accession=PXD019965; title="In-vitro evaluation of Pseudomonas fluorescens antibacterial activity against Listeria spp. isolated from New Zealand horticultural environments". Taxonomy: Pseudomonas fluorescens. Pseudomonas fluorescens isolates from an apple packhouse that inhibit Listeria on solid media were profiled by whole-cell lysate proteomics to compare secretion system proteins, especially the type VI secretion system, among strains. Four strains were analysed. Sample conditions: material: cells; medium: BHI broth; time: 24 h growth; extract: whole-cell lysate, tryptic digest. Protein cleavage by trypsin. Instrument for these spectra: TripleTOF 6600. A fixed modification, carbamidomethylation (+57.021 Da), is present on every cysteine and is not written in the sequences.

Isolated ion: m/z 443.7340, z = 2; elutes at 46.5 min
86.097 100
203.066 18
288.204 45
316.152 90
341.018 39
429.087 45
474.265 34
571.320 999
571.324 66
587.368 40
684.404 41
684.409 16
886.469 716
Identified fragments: y2 288.20, y4 474.27, y5 571.32, y6 684.40, b2 203.07, b3 316.15, precursor 886.47, immonium L/I 86.10
Best hit: SDIPADLR [99%]
Theoretical neutral mass: 885.4556 Da | Precursor mass error: -2.4 ppm | Matched intensity: 91% | Neutral mass: 885.453 Da | Order taken from the database: S1-D2, A5-D6, L7-R8